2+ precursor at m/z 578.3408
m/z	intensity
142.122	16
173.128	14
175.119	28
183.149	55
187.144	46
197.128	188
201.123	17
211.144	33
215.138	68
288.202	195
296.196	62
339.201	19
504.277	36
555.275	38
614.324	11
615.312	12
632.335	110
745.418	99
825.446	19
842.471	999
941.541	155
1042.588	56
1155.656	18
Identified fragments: 175.12 = y1 +R, 288.20 = y2 +L, 504.28 = y4 +TD, 632.34 = y5 +Q, 745.42 = y6 +L, 842.47 = y7 +P, 941.54 = y8 +V, 1042.59 = y9 +T, 215.14 = b2 +IT, 614.32 = y5-H2O, 615.31 = y5-NH3, 825.45 = y7-NH3, 197.13 = b2-H2O, 296.20 = b3-H2O, 187.14 = a2, 173.13 = int. TV-CO, 183.15 = int. PL-CO, 201.12 = int. TV, 211.14 = int. PL, 339.20 = int. PLQ, 555.28 = int. PLQTD
Ranked matches:
1. ITVPLQTDLR	confident
Calculated monoisotopic mass: 1154.6659 Da | Error: +1.0 ppm | Intensity explained: 99% | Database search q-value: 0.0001 | Protein: Serine/threonine-protein kinase/endoribonuclease IRE1 (ERN1, O75460) | Location: 878-887 | Protein's organism: Homo sapiens | Cleavage: one end was not made by the enzyme | Order not fixed by the main ion series: T7-D8

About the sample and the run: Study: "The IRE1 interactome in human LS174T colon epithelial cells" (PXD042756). The sample derives from Homo sapiens. Sample conditions: strain: LS174T; material: colon epithelial cell line. Digested with trypsin. Recorded on Q Exactive. The software merged each recognised isotope cluster into one peak at charge 1.